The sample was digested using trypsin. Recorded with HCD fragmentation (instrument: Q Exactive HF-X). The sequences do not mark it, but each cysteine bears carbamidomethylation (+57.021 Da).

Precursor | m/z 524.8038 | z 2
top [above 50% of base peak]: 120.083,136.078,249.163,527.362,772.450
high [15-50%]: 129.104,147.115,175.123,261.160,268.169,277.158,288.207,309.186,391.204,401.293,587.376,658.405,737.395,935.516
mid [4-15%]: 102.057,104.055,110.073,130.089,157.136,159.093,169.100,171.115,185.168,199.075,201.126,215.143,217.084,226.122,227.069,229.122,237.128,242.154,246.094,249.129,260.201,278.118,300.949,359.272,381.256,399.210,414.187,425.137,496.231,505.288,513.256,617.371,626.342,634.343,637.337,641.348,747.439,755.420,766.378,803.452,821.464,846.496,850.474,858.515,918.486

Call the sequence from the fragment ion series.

Since the precursor at m/z 524.8038 has charge 2+, its neutral mass is 1047.593 Da.

y ladder (C-terminus first), start = water + proton (19.018):
y1 147.115: +128.097 = K
y2 260.201: +113.086 = L/I
y3 359.272: +99.071 = V
y5 527.362: +168.090 = possibly A + P
y6 658.405: +131.043 = M
y7 772.450: +114.045 = N
y8 935.516: +163.066 = Y
Spacing between the final y ion and MH+: 113.08 = L/I

Reading the b ions from the N-terminus, with a proton (1.007) as the start:
b2 277.158: +276.151 = possibly L/I + Y
b3 391.204: +114.046 = N

These singly charged ions give only part of the sequence: LYNM(168.090 Da)VLK. Mass does not tell L from I, so L stands for either.

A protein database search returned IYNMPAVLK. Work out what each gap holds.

168.090: PA, 168.090 by calculation
Total: 1047.579 Da calculated, 1047.593 Da from the precursor.

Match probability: 0.99
Fragment annotation: 136.078 is immonium Y, 249.163 is a2, 772.450 is y7, 527.362 is y5, 935.516 is y8, 129.104 is y1-18, 277.158 is b2, 268.169 is int PAV, 147.115 is y1, 658.405 is y6, 391.204 is b3, 278.118 is int YN, 130.089 is y1-17, 260.201 is y2, 381.256 is int PAVL, 169.100 is int PA, 104.055 is immonium M, 359.272 is y3, 755.420 is y7-17, 918.486 is y8-17, 414.187 is int NMPA, 171.115 is int AV, 399.210 is int MPAV, 246.094 is int NM